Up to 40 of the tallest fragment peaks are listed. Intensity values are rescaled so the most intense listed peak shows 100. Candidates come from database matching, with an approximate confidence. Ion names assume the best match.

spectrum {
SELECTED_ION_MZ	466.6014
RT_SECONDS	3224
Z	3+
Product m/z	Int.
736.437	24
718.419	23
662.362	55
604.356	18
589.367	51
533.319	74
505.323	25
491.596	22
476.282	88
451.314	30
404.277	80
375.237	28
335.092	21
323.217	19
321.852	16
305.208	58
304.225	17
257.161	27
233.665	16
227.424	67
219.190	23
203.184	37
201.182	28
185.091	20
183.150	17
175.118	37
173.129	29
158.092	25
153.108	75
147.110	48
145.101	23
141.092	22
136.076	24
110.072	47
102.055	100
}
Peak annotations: y1+ at 175.118, y3+ at 375.237, y4+ at 476.282, y5+ at 589.367, y6+ at 736.437, b1+ at 404.277, b2+ at 533.319, b3+ at 662.362, y1-NH3+ at 158.092, y2-NH3+ at 257.161, y6-H2O+ at 718.419, a2+ at 505.323, E immonium at 102.055
Match: (itraq8)-VEEFLTTVR
Conf.: almost certain
Other contenders: none in contention
Cleavages seen: 7 of 8

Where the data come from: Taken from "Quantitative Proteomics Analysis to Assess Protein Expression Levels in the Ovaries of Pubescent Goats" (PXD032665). The origin of the sample is Capra hircus. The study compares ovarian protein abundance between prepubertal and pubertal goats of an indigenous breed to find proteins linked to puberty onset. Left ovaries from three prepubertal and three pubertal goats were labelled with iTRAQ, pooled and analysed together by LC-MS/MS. Conditions of this sample: strain: Anhui white goat; material: ovary; itraq mix: prepubertal and pubertal ovaries. Digest: trypsin. The peptides were measured on Q Exactive HF.